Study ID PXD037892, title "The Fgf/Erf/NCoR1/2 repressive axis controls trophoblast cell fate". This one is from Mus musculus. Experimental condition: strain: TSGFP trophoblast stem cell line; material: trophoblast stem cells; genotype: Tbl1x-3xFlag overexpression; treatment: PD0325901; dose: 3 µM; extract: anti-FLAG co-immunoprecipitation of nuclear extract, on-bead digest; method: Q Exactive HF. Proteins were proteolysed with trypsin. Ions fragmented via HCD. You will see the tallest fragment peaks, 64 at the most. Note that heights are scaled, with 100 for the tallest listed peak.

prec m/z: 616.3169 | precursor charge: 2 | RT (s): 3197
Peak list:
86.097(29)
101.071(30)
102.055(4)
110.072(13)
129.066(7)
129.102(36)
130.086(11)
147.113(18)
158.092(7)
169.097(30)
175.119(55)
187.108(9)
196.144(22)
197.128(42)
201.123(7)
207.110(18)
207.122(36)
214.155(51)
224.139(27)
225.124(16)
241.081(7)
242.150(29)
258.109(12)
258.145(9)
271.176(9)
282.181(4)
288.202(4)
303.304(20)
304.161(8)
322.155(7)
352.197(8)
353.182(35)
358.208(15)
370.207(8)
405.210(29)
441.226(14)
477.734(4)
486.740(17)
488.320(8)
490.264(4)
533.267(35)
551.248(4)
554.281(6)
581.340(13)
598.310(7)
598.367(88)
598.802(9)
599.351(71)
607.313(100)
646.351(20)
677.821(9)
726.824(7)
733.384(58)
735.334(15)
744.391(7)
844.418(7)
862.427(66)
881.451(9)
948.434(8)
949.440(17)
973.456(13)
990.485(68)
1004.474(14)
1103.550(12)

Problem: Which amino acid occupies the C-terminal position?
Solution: Residue: arginine (R).

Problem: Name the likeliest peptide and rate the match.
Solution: QLQESLQTER 0.99

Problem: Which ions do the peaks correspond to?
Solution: 86.097 is immonium L/I, 101.071 is a1, 102.055 is immonium E, 158.092 is y1-NH3, 175.119 is y1, 201.123 is internal-SL, 214.155 is a2, 224.139 is b2-H2O, 225.124 is b2-NH3, 242.150 is b2, 258.109 is internal-QE, 304.161 is y2, 352.197 is b3-H2O, 353.182 is b3-NH3, 370.207 is b3, 405.210 is y3, 486.740 is y8-H2O^2, 533.267 is y4, 607.313 is p-H2O^2, 646.351 is y5, 733.384 is y6, 844.418 is y7-H2O, 862.427 is y7, 973.456 is y8-NH3, 990.485 is y8

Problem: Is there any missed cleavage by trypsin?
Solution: No missed cleavages.